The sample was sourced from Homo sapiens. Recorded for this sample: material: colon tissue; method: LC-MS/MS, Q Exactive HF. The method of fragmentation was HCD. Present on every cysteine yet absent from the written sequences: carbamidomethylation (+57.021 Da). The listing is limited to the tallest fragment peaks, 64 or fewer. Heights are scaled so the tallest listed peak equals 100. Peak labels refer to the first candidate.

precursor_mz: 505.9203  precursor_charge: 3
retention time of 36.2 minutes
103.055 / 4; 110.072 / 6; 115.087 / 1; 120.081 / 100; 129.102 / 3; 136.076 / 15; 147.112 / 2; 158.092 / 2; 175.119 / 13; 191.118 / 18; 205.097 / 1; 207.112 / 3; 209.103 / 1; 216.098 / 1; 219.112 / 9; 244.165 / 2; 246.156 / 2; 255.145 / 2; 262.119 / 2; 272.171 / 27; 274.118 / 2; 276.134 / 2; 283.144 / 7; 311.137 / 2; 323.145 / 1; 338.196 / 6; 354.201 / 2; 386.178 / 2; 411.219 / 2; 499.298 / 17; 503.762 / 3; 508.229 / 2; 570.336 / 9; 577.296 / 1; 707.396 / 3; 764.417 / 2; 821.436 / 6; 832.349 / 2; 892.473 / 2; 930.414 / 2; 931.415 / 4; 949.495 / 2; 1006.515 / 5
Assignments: 175.119 (y1); 246.156 (y2); 499.298 (y5); 570.336 (y6); 707.396 (y7); 354.201 (y7^2); 764.417 (y8); 821.436 (y9); 411.219 (y9^2); 892.473 (y10); 949.495 (y11); 1006.515 (y12); 503.762 (y12^2); 577.296 (y13^2); 219.112 (b2); 276.134 (b3); 158.092 (y1-17); 191.118 (a2); 205.097 (FG internal); 209.103 (HA internal); 216.098 (AGS internal); 262.119 (FGG internal); 323.145 (AGGH internal); 110.072 (imm(H)); 120.081 (imm(F))
Proposed sequence: FAGSFGGAGGHAPGVAR (secure, 99%)
Chemical formula: C67H98N22O19
Mass error: +0.8 ppm
Protein's organism: Homo sapiens
Precursor neutral mass: 1514.739 Da
Residues the ladder does not order: F1-A2, P13-V15